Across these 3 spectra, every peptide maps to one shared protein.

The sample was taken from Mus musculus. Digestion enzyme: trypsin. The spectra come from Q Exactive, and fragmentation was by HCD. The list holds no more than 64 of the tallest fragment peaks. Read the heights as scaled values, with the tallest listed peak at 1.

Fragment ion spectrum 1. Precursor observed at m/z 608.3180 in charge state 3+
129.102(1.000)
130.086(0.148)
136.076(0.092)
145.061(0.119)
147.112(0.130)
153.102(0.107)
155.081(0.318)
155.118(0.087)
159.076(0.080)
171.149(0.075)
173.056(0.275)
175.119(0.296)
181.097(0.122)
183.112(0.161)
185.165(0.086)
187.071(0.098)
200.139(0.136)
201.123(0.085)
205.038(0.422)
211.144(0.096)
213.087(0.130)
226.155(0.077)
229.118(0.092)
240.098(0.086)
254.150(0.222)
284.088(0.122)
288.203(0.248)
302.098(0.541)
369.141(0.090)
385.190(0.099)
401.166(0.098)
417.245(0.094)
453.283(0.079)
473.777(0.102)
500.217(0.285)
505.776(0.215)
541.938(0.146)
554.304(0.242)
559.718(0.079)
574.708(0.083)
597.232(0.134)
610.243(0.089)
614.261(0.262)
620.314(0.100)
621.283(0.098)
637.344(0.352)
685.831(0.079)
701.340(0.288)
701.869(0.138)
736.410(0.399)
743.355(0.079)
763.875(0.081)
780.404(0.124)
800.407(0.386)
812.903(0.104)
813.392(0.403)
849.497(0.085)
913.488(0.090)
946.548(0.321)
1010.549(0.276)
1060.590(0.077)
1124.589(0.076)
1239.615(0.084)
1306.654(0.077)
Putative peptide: KAPGVMDNPLVM[+15.9949]HQ[+0.9840]LR, probability 0.99
What each peak is:
175.12,y1
183.11,b2-NH3
200.14,b2
254.15,internal-PGV
288.20,y2
385.19,internal-PGVM
417.25,y3
453.28,b5
473.78,y8-CH4SO++
500.22,internal-PGVMD
505.78,y8++
541.94,y14+++
554.30,y4
614.26,internal-PGVMDN
620.31,y10++
637.34,y5-CH4SO
685.83,y11++
701.34,y5
736.41,y6-CH4SO
763.88,y13++
800.41,y6
813.39,b8
849.50,y7-CH4SO
913.49,y7
946.55,y8-CH4SO
1010.55,y8
1060.59,y9-CH4SO
1124.59,y9
1239.62,y10
1306.65,y11-CH4SO

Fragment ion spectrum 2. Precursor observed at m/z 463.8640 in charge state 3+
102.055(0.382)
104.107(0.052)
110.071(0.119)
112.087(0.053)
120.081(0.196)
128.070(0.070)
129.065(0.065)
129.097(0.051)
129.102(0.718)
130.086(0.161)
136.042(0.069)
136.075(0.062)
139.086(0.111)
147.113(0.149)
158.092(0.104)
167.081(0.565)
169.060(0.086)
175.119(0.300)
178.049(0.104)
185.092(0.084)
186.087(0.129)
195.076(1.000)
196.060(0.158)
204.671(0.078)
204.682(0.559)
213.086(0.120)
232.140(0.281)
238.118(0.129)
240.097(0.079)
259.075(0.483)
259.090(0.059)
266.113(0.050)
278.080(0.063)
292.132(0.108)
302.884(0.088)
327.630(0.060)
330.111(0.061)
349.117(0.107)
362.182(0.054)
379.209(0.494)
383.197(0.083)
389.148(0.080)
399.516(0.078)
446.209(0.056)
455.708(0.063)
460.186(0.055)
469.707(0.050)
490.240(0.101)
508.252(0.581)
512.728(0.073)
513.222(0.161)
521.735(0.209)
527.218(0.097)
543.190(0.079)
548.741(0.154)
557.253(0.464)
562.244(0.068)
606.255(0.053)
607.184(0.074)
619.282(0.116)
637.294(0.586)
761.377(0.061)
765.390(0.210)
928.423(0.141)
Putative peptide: EM[+15.9949]ANM[+31.9898]KEEFGR, probability 0.90
What each peak is:
102.06,a1
112.09,imm R-NH3
120.08,imm F
158.09,y1-NH3
175.12,y1
186.09,internal-AN
213.09,b2-CH4SO
232.14,y2
259.08,b2-H2O
259.09,internal-EE
278.08,internal-NM[+31.9898]
292.13,internal-M[+31.9898]K
330.11,b3-H2O
349.12,internal-ANM[+31.9898]
362.18,y3-NH3
379.21,y3
383.20,y6++
455.71,y7-H2O++
490.24,y4-H2O
508.25,y4
512.73,y8-H2O++
513.22,y8-NH3++
521.74,y8++
548.74,y9-NH3++
557.25,y9++
607.18,b5-H2O
619.28,y5-H2O
637.29,y5
765.39,y6
928.42,y7

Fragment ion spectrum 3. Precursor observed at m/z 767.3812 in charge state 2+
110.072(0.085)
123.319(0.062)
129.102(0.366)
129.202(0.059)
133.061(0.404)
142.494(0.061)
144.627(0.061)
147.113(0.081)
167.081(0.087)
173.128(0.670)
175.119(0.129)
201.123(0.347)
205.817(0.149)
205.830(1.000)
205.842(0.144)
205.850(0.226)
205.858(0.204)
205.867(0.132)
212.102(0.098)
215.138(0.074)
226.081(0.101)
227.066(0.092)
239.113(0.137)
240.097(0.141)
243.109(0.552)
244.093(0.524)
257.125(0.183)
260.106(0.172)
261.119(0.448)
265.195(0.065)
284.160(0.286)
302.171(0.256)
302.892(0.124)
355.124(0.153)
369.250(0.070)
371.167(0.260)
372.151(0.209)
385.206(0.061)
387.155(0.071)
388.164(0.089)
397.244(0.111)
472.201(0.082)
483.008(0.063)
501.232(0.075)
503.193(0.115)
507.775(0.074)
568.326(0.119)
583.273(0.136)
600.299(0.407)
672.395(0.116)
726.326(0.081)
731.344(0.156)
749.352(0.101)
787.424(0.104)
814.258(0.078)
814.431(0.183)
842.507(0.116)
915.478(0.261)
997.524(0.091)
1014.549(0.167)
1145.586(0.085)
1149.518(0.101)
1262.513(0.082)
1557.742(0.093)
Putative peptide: TVTIKEDQVMQQN, probability 0.99
What each peak is:
133.06,y1
173.13,a2
201.12,b2
243.11,y2-H2O
244.09,y2-NH3
261.12,y2
284.16,b3-H2O
302.17,b3
371.17,y3-H2O
372.15,y3-NH3
385.21,b7-H2O++
388.16,internal-MQQ
397.24,b4-H2O
472.20,internal-EDQV
501.23,internal-KEDQ
503.19,y4-NH3
507.78,b9++
672.40,b6
787.42,b7
915.48,b8
997.52,b9-NH3
1014.55,b9
1145.59,b10

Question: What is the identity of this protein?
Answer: Myosin-6 (Myh6, Q02566).